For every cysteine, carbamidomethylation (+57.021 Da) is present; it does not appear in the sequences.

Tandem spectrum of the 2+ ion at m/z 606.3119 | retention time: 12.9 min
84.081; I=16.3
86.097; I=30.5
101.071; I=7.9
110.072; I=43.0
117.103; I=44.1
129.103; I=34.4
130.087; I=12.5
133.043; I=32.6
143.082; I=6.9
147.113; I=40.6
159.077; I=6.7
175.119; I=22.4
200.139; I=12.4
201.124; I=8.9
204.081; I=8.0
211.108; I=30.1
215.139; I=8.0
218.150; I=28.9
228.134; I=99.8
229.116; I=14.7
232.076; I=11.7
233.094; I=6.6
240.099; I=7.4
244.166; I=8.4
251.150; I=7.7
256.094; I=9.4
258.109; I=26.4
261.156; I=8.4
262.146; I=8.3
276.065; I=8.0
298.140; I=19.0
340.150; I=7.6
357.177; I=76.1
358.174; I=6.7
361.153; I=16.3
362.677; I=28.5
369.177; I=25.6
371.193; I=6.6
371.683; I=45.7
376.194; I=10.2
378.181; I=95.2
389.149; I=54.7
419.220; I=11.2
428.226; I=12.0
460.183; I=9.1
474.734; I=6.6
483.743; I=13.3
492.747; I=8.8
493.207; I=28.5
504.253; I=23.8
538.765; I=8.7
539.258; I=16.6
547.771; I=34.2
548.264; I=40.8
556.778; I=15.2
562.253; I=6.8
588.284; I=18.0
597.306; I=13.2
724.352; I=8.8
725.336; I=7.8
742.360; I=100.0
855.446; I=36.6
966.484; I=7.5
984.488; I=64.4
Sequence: VQEIHTQNSR, 99%
Modifications: none
Formula: C49H82N18O18
Calculated monoisotopic mass: 1210.6054 Da
Precursor mass error: +3.1 ppm
Intensity explained: 58%
Source protein: Intermediate filament protein ifa-4 (ifa-4, P90900)
Species: Caenorhabditis elegans
Neutral mass: 1210.609 Da
Residues the ladder does not order: H5-T6, N8-S9
Fragment matches: 175.119: y1, 376.194: y3, 504.253: y4, 742.360: y6, 371.683: y6^2, 855.446: y7, 428.226: y7^2, 984.488: y8, 492.747: y8^2, 556.778: y9^2, 228.134: b2, 357.177: b3, 724.352: y6-H2O, 725.336: y6-NH3, 362.677: y6-H2O^2, 419.220: y7-H2O^2, 966.484: y8-H2O, 483.743: y8-H2O^2, 547.771: y9-H2O^2, 548.264: y9-NH3^2, 211.108: b2-NH3, 340.150: b3-NH3, 200.139: a2, 597.306: precursor-H2O^2, 240.099: QE-H2O internal, 251.150: IH internal, 258.109: QE internal, 371.193: QEI internal, 86.097: imm(L/I), 101.071: imm(Q), 110.072: imm(H)

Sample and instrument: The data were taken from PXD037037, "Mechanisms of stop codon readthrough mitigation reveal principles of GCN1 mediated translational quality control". Species in the dataset: Caenorhabditis elegans and Homo sapiens. The digest was prepared with trypsin. Run on Q Exactive HF, fragmented with HCD.